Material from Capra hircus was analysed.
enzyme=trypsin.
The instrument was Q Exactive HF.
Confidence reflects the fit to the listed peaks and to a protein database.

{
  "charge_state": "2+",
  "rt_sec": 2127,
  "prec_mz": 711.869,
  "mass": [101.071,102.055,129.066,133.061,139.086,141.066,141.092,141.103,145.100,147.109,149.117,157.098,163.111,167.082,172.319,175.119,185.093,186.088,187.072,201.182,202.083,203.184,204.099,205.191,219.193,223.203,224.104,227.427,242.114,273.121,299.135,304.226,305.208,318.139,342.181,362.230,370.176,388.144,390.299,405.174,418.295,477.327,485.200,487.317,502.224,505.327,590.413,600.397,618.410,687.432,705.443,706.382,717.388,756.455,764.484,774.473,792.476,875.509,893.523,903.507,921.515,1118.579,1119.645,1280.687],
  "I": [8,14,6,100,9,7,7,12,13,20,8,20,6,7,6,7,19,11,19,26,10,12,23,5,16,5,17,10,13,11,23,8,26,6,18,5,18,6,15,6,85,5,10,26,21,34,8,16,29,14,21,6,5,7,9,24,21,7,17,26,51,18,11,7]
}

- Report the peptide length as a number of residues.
  12 residues long.

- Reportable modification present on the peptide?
  Yes. On the peptide: an iTRAQ 8-plex tag on the N-terminus.

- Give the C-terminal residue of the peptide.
  Asparagine [N].

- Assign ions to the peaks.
  133.061	y1
204.099	y2
318.139	y4
405.174	y5
502.224	y6
418.295	b1
505.327	b2
618.410	b3
705.443	b4
792.476	b5
921.515	b6
186.088	y2-18
187.072	y2-17
388.144	y5-17
485.200	y6-17
487.317	b2-18
600.397	b3-18
687.432	b4-18
774.473	b5-18
903.507	b6-18
390.299	a1
477.327	a2
590.413	a3
764.484	a5
893.523	a6
101.071	int. GA-28
129.066	int. GA
157.098	int. PS-28
167.082	int. PS-18
185.093	int. PS
202.083	int. SGG
224.104	int. PSG-18
242.114	int. PSG
273.121	int. SGGA
299.135	int. PSGG
102.055	imm(E)

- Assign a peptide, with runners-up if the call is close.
  (itraq8)-ISLSSEPSGGAN (99%)